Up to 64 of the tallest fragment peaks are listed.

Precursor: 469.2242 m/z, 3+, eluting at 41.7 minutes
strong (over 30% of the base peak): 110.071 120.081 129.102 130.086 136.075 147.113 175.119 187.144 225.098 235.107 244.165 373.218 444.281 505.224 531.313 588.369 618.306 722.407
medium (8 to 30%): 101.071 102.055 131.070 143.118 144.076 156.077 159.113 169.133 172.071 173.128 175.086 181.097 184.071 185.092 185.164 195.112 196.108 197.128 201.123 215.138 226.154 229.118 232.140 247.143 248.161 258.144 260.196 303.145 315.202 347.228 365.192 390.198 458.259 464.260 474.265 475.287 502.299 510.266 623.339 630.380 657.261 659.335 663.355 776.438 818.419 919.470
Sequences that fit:
- DFSHTSLLDNEK (very high)
Backbone bonds with an ion: 6 of 11
Observed mass: 1404.651 Da
Order not shown by the fragments: D1-H4, S6-L7, N10-E11
Interpreted peaks: {"102.055": "E immonium", "110.071": "H immonium", "120.081": "F immonium", "129.102": "y1-H2O+", "130.086": "y1-NH3+", "147.113": "y1+", "235.107": "a2+", "258.144": "y2-H2O+", "390.198": "y3+", "505.224": "y4+", "618.306": "y5+", "657.261": "b6-H2O+", "818.419": "y7+", "919.470": "y8+"}

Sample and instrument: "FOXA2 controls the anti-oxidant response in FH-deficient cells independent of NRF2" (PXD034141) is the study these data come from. The sample comes from Mus musculus. The enzyme used for digestion was trypsin. The spectra come from Q Exactive HF, and fragmentation was by HCD.